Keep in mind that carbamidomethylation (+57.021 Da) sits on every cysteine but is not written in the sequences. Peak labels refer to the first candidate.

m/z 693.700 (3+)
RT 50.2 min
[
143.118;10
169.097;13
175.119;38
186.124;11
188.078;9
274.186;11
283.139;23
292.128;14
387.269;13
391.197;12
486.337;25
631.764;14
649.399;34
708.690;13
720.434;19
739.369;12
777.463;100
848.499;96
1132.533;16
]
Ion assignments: 175.119: y(1), 274.186: y(2), 387.269: y(3), 486.337: y(4), 649.399: y(5), 720.434: y(6), 777.463: y(7), 848.499: y(8), 1132.533: b(11), 169.097: int PA, 283.139: int PAN, 292.128: int GAY, 391.197: int GAYV
Best match: LKESTGM[+15.9949]SPANVAGAYVIVR
P(correct): 90%
Mods: oxidation on M7
Calculated monoisotopic mass: 2078.0830 Da
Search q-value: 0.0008
Neutral mass: 2078.078 Da

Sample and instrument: Proteins were digested with trypsin. Instrument: Q Exactive, HCD.